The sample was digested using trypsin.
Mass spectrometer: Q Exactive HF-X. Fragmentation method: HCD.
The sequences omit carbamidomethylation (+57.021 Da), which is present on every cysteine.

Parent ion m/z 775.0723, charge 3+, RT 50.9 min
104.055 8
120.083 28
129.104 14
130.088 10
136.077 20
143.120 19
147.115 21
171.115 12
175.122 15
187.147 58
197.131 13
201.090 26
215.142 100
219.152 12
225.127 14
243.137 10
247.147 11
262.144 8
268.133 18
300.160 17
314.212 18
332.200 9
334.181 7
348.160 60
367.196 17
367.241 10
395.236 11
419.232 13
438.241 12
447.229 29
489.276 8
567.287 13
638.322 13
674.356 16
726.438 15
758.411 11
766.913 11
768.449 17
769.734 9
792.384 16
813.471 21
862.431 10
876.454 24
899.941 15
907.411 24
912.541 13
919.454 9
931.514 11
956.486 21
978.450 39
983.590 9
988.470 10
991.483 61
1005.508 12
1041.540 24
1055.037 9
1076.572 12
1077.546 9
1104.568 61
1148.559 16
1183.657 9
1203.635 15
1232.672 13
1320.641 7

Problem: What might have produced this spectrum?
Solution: TIVYGLDKDAVGIADSTDNIDK
Probability correct: 0.99

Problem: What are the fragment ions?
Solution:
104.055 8 unknown
120.083 28 unknown
129.104 14 y1-H2O
130.088 10 y1-NH3
136.077 20 immonium Y
143.120 19 unknown
147.115 21 y1
171.115 12 unknown
175.122 15 unknown
187.147 58 a2
197.131 13 b2-H2O
201.090 26 unknown
215.142 100 b2
219.152 12 unknown
225.127 14 unknown
243.137 10 unknown
247.147 11 unknown
262.144 8 y2
268.133 18 unknown
300.160 17 int. IAD
314.212 18 b3
332.200 9 unknown
334.181 7 int. YGL
348.160 60 unknown
367.196 17 unknown
367.241 10 unknown
395.236 11 unknown
419.232 13 unknown
438.241 12 unknown
447.229 29 unknown
489.276 8 y4
567.287 13 unknown
638.322 13 unknown
674.356 16 unknown
726.438 15 unknown
758.411 11 unknown
766.913 11 unknown
768.449 17 unknown
769.734 9 unknown
792.384 16 y7
813.471 21 unknown
862.431 10 unknown
876.454 24 unknown
899.941 15 unknown
907.411 24 y8
912.541 13 unknown
919.454 9 unknown
931.514 11 unknown
956.486 21 unknown
978.450 39 y9
983.590 9 unknown
988.470 10 unknown
991.483 61 unknown
1005.508 12 y19^2
1041.540 24 unknown
1055.037 9 y20^2
1076.572 12 b10
1077.546 9 unknown
1104.568 61 unknown
1148.559 16 y11
1183.657 9 unknown
1203.635 15 unknown
1232.672 13 b12
1320.641 7 unknown
Probably mixed in: AEFVIDTTGEALER (2+), giving 175.122 (y1), 201.090 (b2), 348.160 (b3), 447.229 (b4), 674.356 (y6), 876.454 (y8), 991.483 (y9), 1104.568 (y10), 1203.635 (y11)